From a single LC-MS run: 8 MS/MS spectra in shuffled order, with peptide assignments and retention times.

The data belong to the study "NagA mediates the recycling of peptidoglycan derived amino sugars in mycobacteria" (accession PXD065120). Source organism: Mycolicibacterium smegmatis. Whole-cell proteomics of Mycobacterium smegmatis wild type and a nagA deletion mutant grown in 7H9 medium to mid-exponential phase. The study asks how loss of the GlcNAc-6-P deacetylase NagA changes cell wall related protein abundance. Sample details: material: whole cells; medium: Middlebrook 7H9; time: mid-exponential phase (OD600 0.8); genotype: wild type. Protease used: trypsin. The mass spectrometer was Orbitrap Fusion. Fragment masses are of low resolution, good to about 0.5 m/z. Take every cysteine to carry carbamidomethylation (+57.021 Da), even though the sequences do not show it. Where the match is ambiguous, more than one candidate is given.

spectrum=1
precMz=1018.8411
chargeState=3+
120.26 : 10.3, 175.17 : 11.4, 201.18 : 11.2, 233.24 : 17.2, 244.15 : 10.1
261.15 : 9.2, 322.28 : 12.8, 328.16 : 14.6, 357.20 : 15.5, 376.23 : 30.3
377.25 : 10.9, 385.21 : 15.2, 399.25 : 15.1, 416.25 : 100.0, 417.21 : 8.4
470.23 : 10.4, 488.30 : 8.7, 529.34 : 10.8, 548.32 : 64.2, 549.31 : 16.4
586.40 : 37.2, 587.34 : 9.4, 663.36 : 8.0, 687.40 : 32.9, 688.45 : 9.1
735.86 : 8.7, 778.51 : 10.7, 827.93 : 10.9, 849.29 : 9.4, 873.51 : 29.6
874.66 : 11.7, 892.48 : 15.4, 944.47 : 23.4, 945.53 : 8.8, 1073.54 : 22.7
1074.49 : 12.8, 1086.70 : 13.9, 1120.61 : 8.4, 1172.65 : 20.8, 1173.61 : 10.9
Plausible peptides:
1) ENLMLKEEVGPDDIAEVVEAWTGIPSGR, 99%
Fragment annotation:
175.17  y1
244.15  b2
357.20  b3
399.25  y4-NH3
416.25  y4
417.21  y4+i
470.23  b4-H2O
488.30  b4
529.34  y5
586.40  y6
587.34  y6+i
687.40  y7
688.45  y7+i
735.86  b13^2
827.93  b15^2
873.51  y8
874.66  y8+i
892.48  b16^2
944.47  y9
945.53  y9+i
1073.54  y10
1074.49  y10+i
1086.70  b9
1172.65  y11
1173.61  y11+i
RT (min): 108.3

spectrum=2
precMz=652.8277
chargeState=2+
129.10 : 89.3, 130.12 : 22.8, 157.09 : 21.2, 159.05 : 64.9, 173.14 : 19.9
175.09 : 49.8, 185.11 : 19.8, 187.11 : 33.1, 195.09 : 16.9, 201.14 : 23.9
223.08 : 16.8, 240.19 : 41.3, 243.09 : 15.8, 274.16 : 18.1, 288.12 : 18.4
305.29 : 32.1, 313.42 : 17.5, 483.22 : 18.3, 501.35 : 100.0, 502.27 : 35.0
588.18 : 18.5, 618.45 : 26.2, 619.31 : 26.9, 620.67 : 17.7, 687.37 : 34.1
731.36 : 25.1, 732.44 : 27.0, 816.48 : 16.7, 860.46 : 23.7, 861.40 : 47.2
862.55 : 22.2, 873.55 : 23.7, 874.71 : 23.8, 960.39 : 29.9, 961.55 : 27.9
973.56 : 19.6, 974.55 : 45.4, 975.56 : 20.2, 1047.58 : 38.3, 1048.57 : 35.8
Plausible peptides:
1) ASVSSGEWPVGTK, 99%
Fragment annotation:
129.10  y1-H2O
240.19  b3-H2O
288.12  y3-NH3
305.29  y3
501.35  y5
502.27  y5+i
618.45  b7
687.37  y6
816.48  y7
873.55  y8
960.39  y9
1047.58  y10
RT (min): 40.8

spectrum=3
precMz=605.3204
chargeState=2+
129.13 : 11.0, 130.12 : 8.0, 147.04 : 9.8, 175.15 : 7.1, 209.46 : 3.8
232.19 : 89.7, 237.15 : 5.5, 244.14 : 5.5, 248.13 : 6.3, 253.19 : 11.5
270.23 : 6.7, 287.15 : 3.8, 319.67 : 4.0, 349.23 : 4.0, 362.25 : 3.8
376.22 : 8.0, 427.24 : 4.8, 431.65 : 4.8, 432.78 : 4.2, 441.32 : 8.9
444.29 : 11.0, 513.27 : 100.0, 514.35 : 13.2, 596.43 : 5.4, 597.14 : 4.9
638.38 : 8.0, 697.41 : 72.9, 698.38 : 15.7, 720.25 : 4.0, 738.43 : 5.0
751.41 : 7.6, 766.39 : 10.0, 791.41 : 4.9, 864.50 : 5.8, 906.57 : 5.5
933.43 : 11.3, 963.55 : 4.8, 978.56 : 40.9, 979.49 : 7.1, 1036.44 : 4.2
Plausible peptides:
1) IRQDPGVPDGR, 99%
Fragment annotation:
175.15  y1
232.19  y2
253.19  b2-NH3
270.23  b2
349.23  y7^2
427.24  y4-NH3
444.29  y4
513.27  b4
514.35  b4+i
596.43  prec-H2O^2
697.41  y7
698.38  y7+i
738.43  a7
766.39  b7
978.56  b9
979.49  b9+i
RT (min): 22.2

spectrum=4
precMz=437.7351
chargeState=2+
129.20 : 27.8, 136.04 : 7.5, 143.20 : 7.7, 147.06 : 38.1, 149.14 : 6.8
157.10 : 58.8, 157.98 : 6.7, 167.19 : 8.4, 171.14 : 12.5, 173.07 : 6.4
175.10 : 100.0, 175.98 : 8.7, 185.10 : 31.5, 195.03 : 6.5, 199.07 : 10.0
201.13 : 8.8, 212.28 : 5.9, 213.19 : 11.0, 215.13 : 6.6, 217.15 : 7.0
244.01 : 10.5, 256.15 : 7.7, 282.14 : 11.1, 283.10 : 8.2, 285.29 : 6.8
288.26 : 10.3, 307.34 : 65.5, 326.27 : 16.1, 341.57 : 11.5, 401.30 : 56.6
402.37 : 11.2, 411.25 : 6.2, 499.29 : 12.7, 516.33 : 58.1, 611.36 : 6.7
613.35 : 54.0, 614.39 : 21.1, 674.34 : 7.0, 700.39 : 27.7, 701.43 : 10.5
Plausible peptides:
1) SSSPDLLR, 99%
Fragment annotation:
147.06  a2
157.10  b2-H2O or y1-H2O
175.10  y1 or b2
244.01  b3-H2O
288.26  y2
307.34  y5^2
401.30  y3
402.37  y3+i
499.29  y4-NH3
516.33  y4
613.35  y5
614.39  y5+i
700.39  y6 or b7
RT (min): 31.3

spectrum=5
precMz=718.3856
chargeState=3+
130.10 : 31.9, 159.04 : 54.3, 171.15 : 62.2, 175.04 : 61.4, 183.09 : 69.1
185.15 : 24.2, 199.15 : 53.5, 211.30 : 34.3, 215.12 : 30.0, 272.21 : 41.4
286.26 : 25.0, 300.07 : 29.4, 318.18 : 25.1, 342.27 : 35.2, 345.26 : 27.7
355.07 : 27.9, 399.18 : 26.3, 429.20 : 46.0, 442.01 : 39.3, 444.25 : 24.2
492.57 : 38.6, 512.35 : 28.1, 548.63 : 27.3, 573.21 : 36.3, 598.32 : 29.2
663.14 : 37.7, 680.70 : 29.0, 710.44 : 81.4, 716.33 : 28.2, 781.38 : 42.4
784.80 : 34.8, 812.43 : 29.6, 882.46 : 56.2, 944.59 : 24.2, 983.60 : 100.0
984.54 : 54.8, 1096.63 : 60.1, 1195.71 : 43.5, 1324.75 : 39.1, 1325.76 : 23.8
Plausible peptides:
1) LPTSMWIEVITTAHEVGLR, 99%
Fragment annotation:
159.04  immonium W
175.04  y1
183.09  a2
211.30  b2
345.26  y3
399.18  b4
444.25  y4
492.57  y9^2
512.35  b5-H2O
548.63  y10^2
573.21  y5
598.32  y11^2
663.14  y12^2
680.70  y18^3
710.44  y6
716.33  b6
781.38  y7
812.43  y14^2
882.46  y8
983.60  y9
984.54  y9+i
1096.63  y10
1195.71  y11
1324.75  y12
1325.76  y12+i
RT (min): 105.1

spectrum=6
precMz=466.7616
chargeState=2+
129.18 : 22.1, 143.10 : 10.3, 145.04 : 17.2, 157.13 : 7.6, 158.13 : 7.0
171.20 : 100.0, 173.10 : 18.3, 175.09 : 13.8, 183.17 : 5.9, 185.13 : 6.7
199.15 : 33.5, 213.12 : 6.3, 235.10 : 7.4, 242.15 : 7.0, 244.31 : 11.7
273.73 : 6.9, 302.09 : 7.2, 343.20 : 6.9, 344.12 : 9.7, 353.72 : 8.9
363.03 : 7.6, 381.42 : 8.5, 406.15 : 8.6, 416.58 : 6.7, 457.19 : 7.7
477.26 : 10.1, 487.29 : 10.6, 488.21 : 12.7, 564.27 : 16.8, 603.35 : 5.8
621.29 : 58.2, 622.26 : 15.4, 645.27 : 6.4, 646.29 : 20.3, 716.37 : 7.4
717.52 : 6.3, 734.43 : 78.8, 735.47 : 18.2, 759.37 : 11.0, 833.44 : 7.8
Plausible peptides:
1) VVLGSASSGR, 99%
Fragment annotation:
157.13  y1-H2O
171.20  a2
175.09  y1
199.15  b2
273.73  y6-H2O^2
406.15  y4
477.26  y5
564.27  y6
603.35  y7-H2O
621.29  y7
622.26  y7+i
716.37  y8-H2O
734.43  y8
735.47  y8+i
833.44  y9
RT (min): 23.8

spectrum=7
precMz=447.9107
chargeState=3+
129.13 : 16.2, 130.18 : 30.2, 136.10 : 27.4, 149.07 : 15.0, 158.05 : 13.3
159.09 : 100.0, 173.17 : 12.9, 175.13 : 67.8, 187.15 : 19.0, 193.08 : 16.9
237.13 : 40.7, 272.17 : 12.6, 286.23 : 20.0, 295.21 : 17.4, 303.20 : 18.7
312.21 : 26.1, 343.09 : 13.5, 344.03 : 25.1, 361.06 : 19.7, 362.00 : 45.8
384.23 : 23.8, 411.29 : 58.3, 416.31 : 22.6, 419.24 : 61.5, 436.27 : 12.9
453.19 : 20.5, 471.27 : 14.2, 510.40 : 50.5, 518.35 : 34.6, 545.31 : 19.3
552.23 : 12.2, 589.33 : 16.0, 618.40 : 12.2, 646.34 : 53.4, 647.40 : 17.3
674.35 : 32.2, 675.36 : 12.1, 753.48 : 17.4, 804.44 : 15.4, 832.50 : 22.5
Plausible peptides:
1) RFDVAGWVVHR, 99%
Fragment annotation:
129.13  a1
159.09  immonium W
175.13  y1
286.23  b2-H2O or b5-H2O^2
295.21  b5^2 or y2-NH3
312.21  y2
411.29  y3
419.24  b3
510.40  y4
518.35  b4
589.33  b5
646.34  b6
647.40  b6+i
753.48  y6
832.50  b7
RT (min): 50.5

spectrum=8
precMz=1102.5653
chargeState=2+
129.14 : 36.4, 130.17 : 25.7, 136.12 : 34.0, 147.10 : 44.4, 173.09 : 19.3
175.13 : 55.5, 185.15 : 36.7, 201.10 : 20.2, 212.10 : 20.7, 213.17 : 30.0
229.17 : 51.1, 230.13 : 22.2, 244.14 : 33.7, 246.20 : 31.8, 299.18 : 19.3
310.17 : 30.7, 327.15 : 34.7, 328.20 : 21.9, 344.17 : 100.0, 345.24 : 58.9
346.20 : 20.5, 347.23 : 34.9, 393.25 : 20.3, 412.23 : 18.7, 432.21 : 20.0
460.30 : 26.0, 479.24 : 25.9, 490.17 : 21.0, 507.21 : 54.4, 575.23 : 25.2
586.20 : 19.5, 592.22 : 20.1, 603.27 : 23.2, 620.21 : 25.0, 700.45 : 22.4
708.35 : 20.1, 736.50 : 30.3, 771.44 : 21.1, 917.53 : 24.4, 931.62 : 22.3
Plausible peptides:
1) NNDYLLGPTHEELFTLTVK, 99%
Fragment annotation:
129.14  y1-H2O
136.12  immonium Y
147.10  y1
201.10  a2
212.10  b2-NH3
229.17  b2
246.20  y2
327.15  b3-NH3
344.17  b3
347.23  y3
460.30  y4
479.24  a4
490.17  b4-NH3
507.21  b4
592.22  a5
603.27  b5-NH3
620.21  b5
708.35  y6
736.50  y13^2
RT (min): 87.3